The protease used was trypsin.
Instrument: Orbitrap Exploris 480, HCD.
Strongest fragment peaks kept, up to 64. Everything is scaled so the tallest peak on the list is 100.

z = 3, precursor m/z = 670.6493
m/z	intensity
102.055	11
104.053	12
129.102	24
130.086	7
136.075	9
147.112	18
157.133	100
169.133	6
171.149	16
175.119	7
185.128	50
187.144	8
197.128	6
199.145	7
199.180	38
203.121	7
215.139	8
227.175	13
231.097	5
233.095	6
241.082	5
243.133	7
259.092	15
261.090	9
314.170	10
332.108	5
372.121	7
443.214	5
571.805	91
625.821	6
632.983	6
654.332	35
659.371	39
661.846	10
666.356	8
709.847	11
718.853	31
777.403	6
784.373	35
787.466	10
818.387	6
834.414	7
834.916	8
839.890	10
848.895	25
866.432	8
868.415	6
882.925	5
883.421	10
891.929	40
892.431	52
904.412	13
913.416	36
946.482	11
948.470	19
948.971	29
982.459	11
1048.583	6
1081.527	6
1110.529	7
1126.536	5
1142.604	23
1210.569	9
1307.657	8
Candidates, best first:
1. ALEEMEGSDNFKPNTSIK [90%]
Cleavages seen: 10 of 17 | Organism: Bacteroides intestinalis
Ions assigned: 147.112 y1 | 659.371 y6 | 787.466 y7 | 1048.583 y9 | 625.821 y11 2+ | 1307.657 y12 | 654.332 y12 2+ | 718.853 y13 2+ | 784.373 y14 2+ | 848.895 y15 2+ | 913.416 y16 2+ | 185.128 b2 | 314.170 b3 | 443.214 b4 | 129.102 y1-H2O | 130.086 y1-NH3 | 709.847 y13-H2O 2+ | 839.890 y15-H2O 2+ | 904.412 y16-H2O 2+ | 157.133 a2 | 215.139 internal-LE-CO | 231.097 internal-EE-CO | 233.095 internal-EM-CO | 241.082 internal-EE-H2O | 243.133 internal-LE | 259.092 internal-EE | 261.090 internal-EM | 102.055 imm(E) | 104.053 imm(M)
Another precursor seems to contribute: ILDDTLKEVNSDYEAKR [z=3] - 175.119 y1 | 227.175 b2 | 666.356 y5 | 868.415 y7 | 982.459 y8 | 1081.527 y9 | 1210.569 y10